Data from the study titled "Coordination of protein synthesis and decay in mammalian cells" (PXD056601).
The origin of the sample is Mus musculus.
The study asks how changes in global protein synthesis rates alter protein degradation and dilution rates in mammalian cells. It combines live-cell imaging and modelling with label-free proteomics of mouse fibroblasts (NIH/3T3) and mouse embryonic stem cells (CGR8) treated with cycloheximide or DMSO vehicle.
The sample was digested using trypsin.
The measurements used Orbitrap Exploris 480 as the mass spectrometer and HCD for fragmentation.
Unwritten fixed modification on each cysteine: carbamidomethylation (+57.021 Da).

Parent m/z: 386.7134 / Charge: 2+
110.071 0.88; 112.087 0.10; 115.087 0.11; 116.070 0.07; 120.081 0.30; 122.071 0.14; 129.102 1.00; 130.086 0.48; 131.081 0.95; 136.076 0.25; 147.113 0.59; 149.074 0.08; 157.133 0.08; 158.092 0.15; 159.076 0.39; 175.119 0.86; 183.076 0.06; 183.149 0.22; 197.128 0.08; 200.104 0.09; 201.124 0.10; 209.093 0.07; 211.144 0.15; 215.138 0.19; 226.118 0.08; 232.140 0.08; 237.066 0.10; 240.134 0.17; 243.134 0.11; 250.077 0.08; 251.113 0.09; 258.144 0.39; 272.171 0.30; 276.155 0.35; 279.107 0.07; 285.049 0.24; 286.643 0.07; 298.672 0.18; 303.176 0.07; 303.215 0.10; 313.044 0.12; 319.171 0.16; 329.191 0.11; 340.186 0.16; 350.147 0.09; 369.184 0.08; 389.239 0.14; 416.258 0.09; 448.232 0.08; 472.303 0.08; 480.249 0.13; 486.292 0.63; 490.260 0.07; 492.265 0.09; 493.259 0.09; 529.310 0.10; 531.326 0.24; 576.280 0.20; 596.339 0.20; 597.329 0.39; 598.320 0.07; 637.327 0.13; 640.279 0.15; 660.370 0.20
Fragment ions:
y1-H2O: 129.102
a2: 131.081
y4: 486.292
y1: 147.113
y1-NH3: 130.086
y2-H2O: 258.144
b2: 159.076
y5-NH3: 597.329
y2: 276.155
y5-H2O: 596.339
y5-H2O^2: 298.672
PIE internal: 340.186
y3: 389.239
b5-NH3: 480.249
Peptide call: SAQPIEK (near certain, 99%)
Modified residues: none
Molecular formula: C33H57N9O12
Calculated mass: 771.4127 Da
Bond coverage: 5 of 6
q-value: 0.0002
Source protein: Cyclin-dependent kinase 6 (Cdk6, Q64261)
Protein positions: 258-264
Neutral mass: 771.412 Da
Residues whose order the peaks leave open: S1-A2